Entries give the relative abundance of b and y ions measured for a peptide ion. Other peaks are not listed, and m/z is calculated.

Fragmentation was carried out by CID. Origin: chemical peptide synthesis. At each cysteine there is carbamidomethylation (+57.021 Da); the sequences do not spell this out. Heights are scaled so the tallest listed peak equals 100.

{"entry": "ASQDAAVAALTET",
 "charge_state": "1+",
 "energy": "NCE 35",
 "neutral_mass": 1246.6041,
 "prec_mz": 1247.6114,
 "mz": [473.199,544.236,643.305,704.383,714.342,785.379,898.463,999.511,1128.553],
 "intensity": [2,2,12,3,17,47,86,52,100],
 "assignment": ["b5","b6","b7","y7","b8","b9","b10","b11","b12"]}

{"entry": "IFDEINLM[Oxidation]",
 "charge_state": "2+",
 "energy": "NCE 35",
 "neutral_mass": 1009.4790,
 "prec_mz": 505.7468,
 "mz": [166.053,261.160,279.137,376.187,393.180,505.229,618.313,635.307,732.356,750.334,845.440,897.402],
 "intensity": [25,20,60,21,100,1,82,4,25,16,30,2],
 "assignment": ["y1","b2","y2","b3","y3","b4","b5","y5","b6","y6","b7","y7"]}

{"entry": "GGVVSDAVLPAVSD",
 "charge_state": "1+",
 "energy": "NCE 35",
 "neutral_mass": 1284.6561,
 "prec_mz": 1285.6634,
 "mz": [400.219,488.235,586.283,601.319,685.352,700.388,771.425,798.436,886.452,895.488,966.525,973.484,1065.594,1152.626,1171.620,1228.642],
 "intensity": [1,13,4,22,21,5,5,99,1,5,21,3,100,38,2,5],
 "assignment": ["b5","y5","b7","y6","b8","y7","y8","b9","y9","b10","b11","y10","b12","b13","y12","y13"]}

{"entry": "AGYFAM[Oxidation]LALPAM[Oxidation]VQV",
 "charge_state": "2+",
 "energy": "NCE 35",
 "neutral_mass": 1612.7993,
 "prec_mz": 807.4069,
 "mz": [657.270,660.339,770.354,773.423,841.391,844.460,954.475,957.544,1104.579,1122.565,1175.616,1269.601,1368.669],
 "intensity": [4,100,4,22,21,3,100,4,1,2,2,2,4],
 "assignment": ["b6","y6","b7","y7","b8","y8","b9","y9","y10","b11","y11","b12","b13"]}

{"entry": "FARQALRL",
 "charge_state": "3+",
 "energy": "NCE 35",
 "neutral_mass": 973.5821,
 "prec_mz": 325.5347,
 "mz": [219.113,236.666,252.140,288.203,375.214,378.746,401.287,414.264,422.251,472.324,503.272],
 "intensity": [5,2,6,17,2,33,13,100,3,5,1],
 "assignment": ["b2","y4(2+)","b4(2+)","y2","b3","y6(2+)","y3","y7(2+)","b7(2+)","y4","b4"]}

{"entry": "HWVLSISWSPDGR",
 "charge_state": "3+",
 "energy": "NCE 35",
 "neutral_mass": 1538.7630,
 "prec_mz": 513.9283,
 "mz": [175.119,222.614,232.140,266.130,268.653,312.169,324.146,347.167,359.169,368.711,402.685,412.227,423.214,444.220,459.227,502.743,505.266,531.252,536.298,548.782,559.285,597.309,608.820,623.330,654.822,683.333,701.859,717.331,736.414,804.363,823.446,1009.525],
 "intensity": [6,11,11,19,5,2,3,6,52,12,27,45,16,98,16,30,75,92,11,100,2,5,6,19,6,6,9,30,30,11,22,5],
 "assignment": ["y1","y4(2+)","y2","y5(2+)","b4(2+)","b5(2+)","b2","y3","y6(2+)","b6(2+)","y7(2+)","b7(2+)","b3","y4","y8(2+)","y9(2+)","b8(2+)","y5","b4","b9(2+)","y10(2+)","b10(2+)","y11(2+)","b5","b11(2+)","b12(2+)","y12(2+)","y6","b6","y7","b7","b8"]}